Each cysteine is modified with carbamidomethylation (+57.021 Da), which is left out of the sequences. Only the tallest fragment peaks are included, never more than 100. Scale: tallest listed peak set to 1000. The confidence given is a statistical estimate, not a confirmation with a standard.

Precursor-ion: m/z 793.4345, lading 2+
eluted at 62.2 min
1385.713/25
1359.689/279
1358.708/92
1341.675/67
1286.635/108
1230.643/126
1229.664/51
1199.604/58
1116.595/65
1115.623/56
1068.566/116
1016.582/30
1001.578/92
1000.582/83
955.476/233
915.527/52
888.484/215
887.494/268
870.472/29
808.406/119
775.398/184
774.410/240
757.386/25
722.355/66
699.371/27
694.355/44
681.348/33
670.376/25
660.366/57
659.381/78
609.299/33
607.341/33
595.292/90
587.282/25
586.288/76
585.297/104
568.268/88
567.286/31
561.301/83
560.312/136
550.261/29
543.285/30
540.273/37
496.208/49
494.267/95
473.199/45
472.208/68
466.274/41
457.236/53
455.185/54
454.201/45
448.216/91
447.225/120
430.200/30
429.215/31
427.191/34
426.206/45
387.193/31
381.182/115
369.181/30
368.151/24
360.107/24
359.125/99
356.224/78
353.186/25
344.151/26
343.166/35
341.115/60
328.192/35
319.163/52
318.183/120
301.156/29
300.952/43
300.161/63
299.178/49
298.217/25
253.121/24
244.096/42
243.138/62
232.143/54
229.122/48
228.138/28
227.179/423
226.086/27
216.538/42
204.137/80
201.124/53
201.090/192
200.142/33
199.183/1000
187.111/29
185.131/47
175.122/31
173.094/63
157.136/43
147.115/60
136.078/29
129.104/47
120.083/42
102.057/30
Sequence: LIEN[Deamidated]DIIDVLENGK
Confidence in the match: 60%
What each peak is:
147.115,y1 +K
204.137,y2 +G
318.183,y3 +N
447.225,y4 +E
560.312,y5 +L
659.381,y6 +V
774.410,y7 +D
887.494,y8 +I
1000.582,y9 +I
1230.643,y11 +N[Deamidated]D
1359.689,y12 +E
227.179,b2 +LI
356.224,b3 +E
699.371,b6 +N[Deamidated]DI
129.104,y1-H2O
187.111,y2-NH3
301.156,y3-NH3
429.215,y4-H2O
430.200,y4-NH3
543.285,y5-NH3
757.386,y7-NH3
870.472,y8-NH3
1341.675,y12-H2O
568.268,b5-H2O
199.183,a2
226.086,internal EN-H2O
229.122,internal DI
243.138,internal IE
244.096,internal EN
328.192,internal IDV
344.151,internal N[Deamidated]DI
360.107,internal EN[Deamidated]D
457.236,internal N[Deamidated]DII
102.057,imm E
1001.578,y9 iso1

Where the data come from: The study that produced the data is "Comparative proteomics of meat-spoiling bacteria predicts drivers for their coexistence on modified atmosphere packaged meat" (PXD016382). Protease: trypsin. Mass spectrometer Q Exactive HF-X, fragmentation HCD.